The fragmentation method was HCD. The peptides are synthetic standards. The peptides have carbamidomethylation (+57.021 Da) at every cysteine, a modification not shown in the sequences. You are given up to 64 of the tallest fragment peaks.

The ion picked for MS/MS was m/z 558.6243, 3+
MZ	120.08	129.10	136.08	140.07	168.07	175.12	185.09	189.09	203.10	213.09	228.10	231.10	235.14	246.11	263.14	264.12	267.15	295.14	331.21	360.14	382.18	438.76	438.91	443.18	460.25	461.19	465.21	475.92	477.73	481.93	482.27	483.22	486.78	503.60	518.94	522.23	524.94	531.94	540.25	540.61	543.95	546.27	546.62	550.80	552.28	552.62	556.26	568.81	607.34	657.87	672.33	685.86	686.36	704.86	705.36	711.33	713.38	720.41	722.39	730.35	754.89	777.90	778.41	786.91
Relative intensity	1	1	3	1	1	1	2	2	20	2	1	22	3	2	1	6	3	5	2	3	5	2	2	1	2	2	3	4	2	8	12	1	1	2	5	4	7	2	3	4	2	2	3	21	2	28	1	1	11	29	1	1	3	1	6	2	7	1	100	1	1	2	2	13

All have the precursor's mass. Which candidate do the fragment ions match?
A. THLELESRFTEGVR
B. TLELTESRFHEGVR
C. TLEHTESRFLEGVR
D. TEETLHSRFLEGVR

Candidate D. How many b and y ions match? 5 for A, 5 for B, 10 for C and 17 for D.

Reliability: 0.99
Annotation: 722.39 y12++, 657.87 y11++, 552.62 precursor-H2O+++, 231.10 b2, 550.80 y9++, 203.10 a2, 786.91 y13++, 482.27 y8++, 607.34 y10++, 481.93 y12+++, 524.94 y13+++, 713.38 y12-H2O++, 360.14 b3, 461.19 b4, 331.21 y3, 460.25 y4, 438.91 y11+++, 778.41 y13-H2O++ M+1, 438.76 y7++, 213.09 b2-H2O, 777.90 y13-H2O++, 477.73 b8++, 711.33 b6, 720.41 y6, 672.33 b11++, 443.18 b4-H2O, 556.26 b5-H2O, 120.08 immonium F, 175.12 y1